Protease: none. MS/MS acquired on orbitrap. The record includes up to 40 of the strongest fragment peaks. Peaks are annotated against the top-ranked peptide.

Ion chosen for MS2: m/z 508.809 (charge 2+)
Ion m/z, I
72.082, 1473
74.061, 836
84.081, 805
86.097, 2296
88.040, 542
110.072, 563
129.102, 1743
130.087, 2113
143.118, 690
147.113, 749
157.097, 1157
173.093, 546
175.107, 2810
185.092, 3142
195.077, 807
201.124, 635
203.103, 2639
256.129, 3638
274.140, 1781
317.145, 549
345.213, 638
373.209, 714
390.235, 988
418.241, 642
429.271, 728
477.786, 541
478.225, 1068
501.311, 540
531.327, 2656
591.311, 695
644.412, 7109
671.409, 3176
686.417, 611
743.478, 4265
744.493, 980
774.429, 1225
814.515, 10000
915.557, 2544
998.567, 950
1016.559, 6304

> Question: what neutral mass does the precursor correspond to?
1015.603 Da, from (m/z − 1.00728) × 2.

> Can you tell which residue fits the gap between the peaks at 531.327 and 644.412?
The two peaks differ by 113.085; this matches leucine or isoleucine (L/I), residue mass 113.084.

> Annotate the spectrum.
147.113,y1 +K
418.241,y3 +RD
531.327,y4 +I
644.412,y5 +I
743.478,y6 +V
814.515,y7 +A
915.557,y8 +T
203.103,b2 +TT
274.140,b3 +A
373.209,b4 +V
129.102,y1-H2O
130.087,y1-NH3
185.092,b2-H2O
256.129,b3-H2O
74.061,a1
175.107,a2
345.213,a4
173.093,int TA
72.082,immonium V
84.081,immonium K-NH3
86.097,immonium L/I
88.040,immonium D

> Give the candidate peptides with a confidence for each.
TTAVIIRDK, probability 99%

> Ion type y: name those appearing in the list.
y1, y3, y4, y5, y6, y7 and y8.

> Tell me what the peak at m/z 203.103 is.
Assignment for m/z 203.103: b2, i.e. the first 2 residues (TT), charge 1+.

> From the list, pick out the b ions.
b2, b3 and b4.

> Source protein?
Butyrophilin subfamily 2 member A1 (BTN2A1, Q7KYR7), residues 204 to 212 (shared; other genes: 2).